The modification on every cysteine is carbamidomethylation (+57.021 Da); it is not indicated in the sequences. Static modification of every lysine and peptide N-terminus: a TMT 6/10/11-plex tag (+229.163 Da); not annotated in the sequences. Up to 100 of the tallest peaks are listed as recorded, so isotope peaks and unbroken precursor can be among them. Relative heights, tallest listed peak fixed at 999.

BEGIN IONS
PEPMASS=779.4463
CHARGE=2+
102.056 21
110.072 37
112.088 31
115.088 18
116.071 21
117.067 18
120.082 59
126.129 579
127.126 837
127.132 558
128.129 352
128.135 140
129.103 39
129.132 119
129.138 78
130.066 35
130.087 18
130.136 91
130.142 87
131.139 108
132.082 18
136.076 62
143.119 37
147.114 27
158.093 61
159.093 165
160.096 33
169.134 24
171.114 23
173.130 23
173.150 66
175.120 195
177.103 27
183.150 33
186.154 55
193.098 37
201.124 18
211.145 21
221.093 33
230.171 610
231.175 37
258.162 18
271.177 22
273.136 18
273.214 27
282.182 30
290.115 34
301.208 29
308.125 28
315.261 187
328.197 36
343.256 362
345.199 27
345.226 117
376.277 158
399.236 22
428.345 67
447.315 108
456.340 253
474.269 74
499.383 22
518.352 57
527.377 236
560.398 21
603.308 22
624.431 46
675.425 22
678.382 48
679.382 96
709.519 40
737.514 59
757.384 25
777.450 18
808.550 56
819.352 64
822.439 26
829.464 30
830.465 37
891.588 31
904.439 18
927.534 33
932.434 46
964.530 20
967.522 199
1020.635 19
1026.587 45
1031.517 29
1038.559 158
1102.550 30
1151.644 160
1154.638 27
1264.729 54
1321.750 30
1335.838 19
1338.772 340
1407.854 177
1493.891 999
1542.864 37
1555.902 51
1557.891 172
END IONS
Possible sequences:
#1 LIAPIAM[+15.9949]EEGLR | 99%
Calculated monoisotopic mass: 1556.8799 Da
Mass error: -1.2 ppm
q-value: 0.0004
From protein: Elongation factor Tu (tuf1, Q0K5Z9)
Location: 365-376
Residues whose order the peaks leave open: G10-L11
Peak identities: imm(E) 102.06 | imm(R-NH3) 112.09 | reporter 126.13 | reporter 127.13 | reporter 127.13 | reporter 128.13 | reporter 128.14 | reporter 129.13 | reporter 129.14 | reporter 130.14 | reporter 130.14 | reporter 131.14 | y1-NH3 158.09 | y1 175.12 | cleaved tag 230.17 | cleaved tag+i 231.18 | y2-NH3 271.18 | int(IAP) 282.18 | a1 315.26 | y3-NH3 328.20 | b1 343.26 | y3 345.23 | a2 428.35 | b2 456.34 | y4 474.27 | a3 499.38 | b3 527.38 | y5 603.31 | b4 624.43 | a5 709.52 | b5 737.51 | y7-CH4SO 757.38 | b6 808.55 | b7-CH4SO 891.59 | y9-CH4SO 967.52 | b8-CH4SO 1020.64 | y9 1031.52 | y10-CH4SO 1038.56 | y10 1102.55 | y11-CH4SO 1151.64 | p 1557.89

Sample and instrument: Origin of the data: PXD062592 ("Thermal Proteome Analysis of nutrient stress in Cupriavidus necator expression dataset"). Sample organism: Cupriavidus necator H16. The sample: strain: H16; material: cells. Proteins were proteolysed with trypsin. Instrument of acquisition: Q Exactive. Fragments with a clear isotope pattern were recalculated as singly charged ions.